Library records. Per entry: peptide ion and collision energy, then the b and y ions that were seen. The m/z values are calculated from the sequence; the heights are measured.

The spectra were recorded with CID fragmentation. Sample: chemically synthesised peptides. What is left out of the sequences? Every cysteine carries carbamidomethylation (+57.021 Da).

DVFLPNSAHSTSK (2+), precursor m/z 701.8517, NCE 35
215.103, 3 (b2);
234.145, 1 (y2);
315.664, 1 (y6 2+);
335.193, 1 (y3);
359.180, 1 (y7 2+);
362.171, 28 (b3);
416.201, 1 (y8 2+);
422.225, 3 (y4);
464.728, 16 (y9 2+);
475.255, 8 (b4);
491.243, 1 (b9 2+);
521.270, 13 (y10 2+);
559.283, 4 (y5);
572.308, 1 (b5);
585.283, 1 (b11 2+);
594.804, 24 (y11 2+);
628.799, 1 (b12 2+);
630.321, 13 (y6);
644.338, 4 (y12 2+);
686.351, 1 (b6);
717.353, 2 (y7);
773.383, 1 (b7);
831.396, 2 (y8);
844.420, 1 (b8);
928.448, 100 (y9);
981.479, 3 (b9);
1041.532, 9 (y10);
1068.511, 1 (b10);
1169.559, 1 (b11);
1188.601, 3 (y11);
1256.591, 3 (b12)

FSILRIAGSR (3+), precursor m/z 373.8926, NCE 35
160.090, 1 (y3 2+);
175.119, 1 (y1);
195.608, 1 (y4 2+);
235.108, 14 (b2);
252.150, 1 (y5 2+);
262.151, 1 (y2);
309.192, 2 (b5 2+);
319.172, 6 (y3);
330.201, 7 (y6 2+);
348.192, 1 (b3);
365.734, 2 (b6 2+);
386.743, 19 (y7 2+);
390.210, 2 (y4);
401.253, 3 (b7 2+);
429.763, 1 (b8 2+);
443.285, 100 (y8 2+);
461.276, 1 (b4);
486.801, 52 (y9 2+);
503.294, 1 (y5);
617.377, 1 (b5);
730.461, 1 (b6)

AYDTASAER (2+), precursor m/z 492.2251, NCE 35
175.119, 2 (y1);
235.108, 30 (b2);
267.138, 1 (y5 2+);
304.162, 7 (y2);
317.661, 1 (y6 2+);
350.135, 24 (b3);
375.175, 16 (y7 2+);
375.199, 16 (y3);
451.182, 20 (b4);
456.707, 4 (y8 2+);
462.231, 57 (y4);
522.219, 31 (b5);
533.268, 26 (y5);
609.251, 8 (b6);
634.315, 30 (y6);
680.289, 4 (b7);
749.342, 100 (y7);
809.331, 4 (b8);
912.406, 1 (y8)

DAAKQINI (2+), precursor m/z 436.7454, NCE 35
193.605, 1 (b4 2+);
246.145, 48 (y2);
257.635, 1 (b5 2+);
258.108, 17 (b3);
308.195, 1 (y5 2+);
359.229, 5 (y3);
379.232, 3 (y7 2+);
386.203, 4 (b4);
487.287, 7 (y4);
514.262, 11 (b5);
615.382, 42 (y5);
627.346, 98 (b6);
686.420, 73 (y6);
741.389, 100 (b7);
757.457, 1 (y7)

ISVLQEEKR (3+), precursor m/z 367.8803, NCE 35
152.111, 1 (y2 2+);
175.119, 1 (y1);
201.123, 10 (b2);
216.632, 1 (y3 2+);
281.153, 1 (y4 2+);
300.192, 1 (b3);
303.214, 2 (y2);
345.182, 2 (y5 2+);
401.725, 13 (y6 2+);
413.276, 1 (b4);
432.257, 1 (y3);
464.261, 1 (b8 2+);
494.775, 100 (y8 2+);
541.334, 1 (b5);
561.299, 1 (y4);
670.377, 1 (b6);
689.358, 1 (y5);
799.420, 1 (b7);
802.442, 1 (y6)

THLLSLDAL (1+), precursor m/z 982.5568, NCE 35
318.166, 1 (y3);
352.198, 17 (b3);
431.250, 1 (y4);
465.282, 15 (b4);
518.282, 1 (y5);
552.314, 11 (b5);
631.366, 5 (y6);
665.398, 25 (b6);
744.450, 10 (y7);
780.425, 58 (b7);
851.462, 100 (b8);
881.509, 2 (y8)

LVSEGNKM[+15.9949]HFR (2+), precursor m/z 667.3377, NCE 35
213.160, 3 (b2);
300.192, 2 (b3);
322.187, 8 (y2);
364.701, 1 (b7 2+);
367.692, 1 (y5 2+);
424.713, 1 (y6 2+);
429.234, 3 (b4);
438.218, 1 (b8 2+);
453.224, 10 (y7 2+);
459.246, 16 (y3);
486.256, 2 (b5);
506.748, 1 (b9 2+);
517.745, 4 (y8 2+);
561.261, 100 (y9 2+);
580.282, 2 (b10 2+);
600.299, 5 (b6);
606.282, 18 (y4);
610.796, 22 (y10 2+);
728.394, 5 (b7);
734.377, 6 (y5);
848.420, 6 (y6);
875.429, 4 (b8);
905.441, 21 (y7);
1012.488, 6 (b9);
1034.484, 5 (y8);
1121.516, 21 (y9);
1159.556, 8 (b10);
1220.584, 1 (y10)

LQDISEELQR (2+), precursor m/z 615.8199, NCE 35
175.119, 1 (y1);
242.150, 28 (b2);
303.178, 1 (y2);
357.177, 3 (b3);
381.193, 1 (y6 2+);
416.262, 1 (y3);
437.735, 1 (y7 2+);
470.261, 5 (b4);
495.249, 1 (y8 2+);
545.304, 1 (y4);
557.293, 2 (b5);
559.278, 10 (y9 2+);
674.347, 1 (y5);
686.336, 1 (b6);
761.379, 1 (y6);
815.378, 1 (b7);
874.463, 1 (y7);
928.462, 1 (b8);
989.490, 100 (y8);
1056.521, 4 (b9);
1117.548, 1 (y9)

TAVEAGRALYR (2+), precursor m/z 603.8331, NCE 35
173.092, 3 (b2);
175.119, 9 (y1);
272.160, 7 (b3);
338.182, 12 (y2);
339.706, 2 (y5 2+);
343.185, 1 (b7 2+);
368.217, 3 (y6 2+);
378.704, 3 (b8 2+);
401.203, 6 (b4);
403.735, 100 (y7 2+);
435.246, 1 (b9 2+);
451.266, 9 (y3);
468.257, 6 (y8 2+);
472.240, 3 (b5);
516.777, 1 (b10 2+);
517.791, 11 (y9 2+);
522.303, 31 (y4);
529.262, 2 (b6);
553.309, 9 (y10 2+);
678.405, 1 (y5);
685.363, 12 (b7);
735.426, 3 (y6);
756.400, 5 (b8);
806.463, 5 (y7);
869.484, 22 (b9);
935.506, 4 (y8);
1032.547, 49 (b10);
1034.574, 3 (y9)

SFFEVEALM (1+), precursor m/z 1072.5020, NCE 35
382.176, 1 (b3);
463.222, 3 (y4);
511.219, 1 (b4);
562.291, 1 (y5);
610.287, 4 (b5);
691.333, 1 (y6);
739.330, 9 (b6);
810.367, 52 (b7);
838.401, 1 (y7);
923.451, 100 (b8);
985.470, 1 (y8)

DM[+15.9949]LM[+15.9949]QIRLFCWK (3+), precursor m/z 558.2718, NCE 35
167.100, 1 (y2 2+);
247.115, 1 (y3 2+);
263.070, 10 (b2);
333.192, 1 (y2);
376.154, 5 (b3);
377.191, 1 (y5 2+);
455.242, 13 (y6 2+);
460.720, 3 (b7 2+);
493.223, 2 (y3);
511.784, 8 (y7 2+);
517.262, 2 (b8 2+);
523.189, 5 (b4);
575.813, 13 (y8 2+);
640.291, 2 (y4);
649.331, 41 (y9 2+);
651.248, 3 (b5);
705.873, 100 (y10 2+);
753.375, 3 (y5);
763.851, 1 (b11 2+);
764.332, 3 (b6);
779.391, 1 (y11 2+);
909.476, 1 (y6);
920.433, 1 (b7);
1022.560, 1 (y7);
1033.517, 1 (b8);
1150.619, 1 (y8);
1180.585, 1 (b9);
1340.616, 1 (b10)

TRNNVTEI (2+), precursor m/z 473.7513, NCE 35
258.156, 5 (b2);
261.145, 15 (y2);
293.159, 1 (b5 2+);
343.683, 11 (b6 2+);
362.192, 45 (y3);
372.199, 2 (b3);
408.204, 100 (b7 2+);
423.227, 1 (y7 2+);
461.261, 2 (y4);
486.242, 4 (b4);
575.304, 1 (y5);
585.310, 84 (b5);
686.358, 69 (b6);
689.346, 5 (y6);
815.401, 76 (b7);
845.448, 1 (y7)